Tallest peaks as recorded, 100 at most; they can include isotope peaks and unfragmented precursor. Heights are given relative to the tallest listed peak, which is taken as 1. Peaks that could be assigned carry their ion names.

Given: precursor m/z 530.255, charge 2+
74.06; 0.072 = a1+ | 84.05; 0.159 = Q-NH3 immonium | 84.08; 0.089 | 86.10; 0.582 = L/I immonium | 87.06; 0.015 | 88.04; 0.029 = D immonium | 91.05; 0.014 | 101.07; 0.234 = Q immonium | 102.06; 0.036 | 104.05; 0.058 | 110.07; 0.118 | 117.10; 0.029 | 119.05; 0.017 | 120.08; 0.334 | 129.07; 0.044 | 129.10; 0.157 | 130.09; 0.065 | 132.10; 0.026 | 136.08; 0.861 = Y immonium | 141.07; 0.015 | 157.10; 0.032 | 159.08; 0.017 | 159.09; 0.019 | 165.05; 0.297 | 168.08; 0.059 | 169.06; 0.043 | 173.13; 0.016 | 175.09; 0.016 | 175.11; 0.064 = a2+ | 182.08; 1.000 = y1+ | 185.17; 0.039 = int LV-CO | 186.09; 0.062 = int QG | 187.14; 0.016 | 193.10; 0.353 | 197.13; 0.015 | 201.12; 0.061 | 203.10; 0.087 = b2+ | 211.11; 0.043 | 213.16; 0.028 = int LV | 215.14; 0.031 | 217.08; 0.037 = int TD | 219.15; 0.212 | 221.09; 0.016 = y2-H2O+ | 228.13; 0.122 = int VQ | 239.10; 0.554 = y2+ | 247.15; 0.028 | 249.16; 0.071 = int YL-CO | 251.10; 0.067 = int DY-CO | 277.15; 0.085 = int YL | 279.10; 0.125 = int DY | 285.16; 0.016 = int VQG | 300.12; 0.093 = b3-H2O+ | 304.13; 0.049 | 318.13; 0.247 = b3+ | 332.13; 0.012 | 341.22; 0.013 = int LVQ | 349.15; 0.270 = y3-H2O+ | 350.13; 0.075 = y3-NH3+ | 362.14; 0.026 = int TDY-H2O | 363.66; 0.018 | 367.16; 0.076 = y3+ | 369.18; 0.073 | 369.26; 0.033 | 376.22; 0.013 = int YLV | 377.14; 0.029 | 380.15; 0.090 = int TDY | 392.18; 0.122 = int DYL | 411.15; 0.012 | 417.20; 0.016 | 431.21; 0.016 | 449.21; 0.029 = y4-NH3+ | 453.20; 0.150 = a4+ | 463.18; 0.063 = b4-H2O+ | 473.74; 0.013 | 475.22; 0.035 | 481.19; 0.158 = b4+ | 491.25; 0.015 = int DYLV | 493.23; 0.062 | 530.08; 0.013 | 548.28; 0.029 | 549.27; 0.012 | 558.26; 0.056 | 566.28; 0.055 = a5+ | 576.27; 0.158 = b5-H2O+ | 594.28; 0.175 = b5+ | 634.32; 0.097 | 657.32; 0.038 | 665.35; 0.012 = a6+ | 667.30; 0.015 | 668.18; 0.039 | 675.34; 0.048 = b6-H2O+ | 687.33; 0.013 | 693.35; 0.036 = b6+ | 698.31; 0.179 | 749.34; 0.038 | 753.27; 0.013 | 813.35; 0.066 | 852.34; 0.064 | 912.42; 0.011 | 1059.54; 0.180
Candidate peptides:
- TTDYLVQGY (almost certain)
Modifications: none
Chemical formula: C48H70N10O17
Monoisotopic mass: 1058.4920 Da
Protein: C3 and PZP-like alpha-2-macroglobulin domain-containing protein 8 (CPAMD8, Q8IZJ3)
Residues: 1176-1184

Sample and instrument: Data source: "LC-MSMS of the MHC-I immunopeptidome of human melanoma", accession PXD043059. The sample material stems from Homo sapiens. Sample details: extract: MHC class I immunoprecipitated peptides. Protease: none. Measurements were performed with orbitrap as the instrument.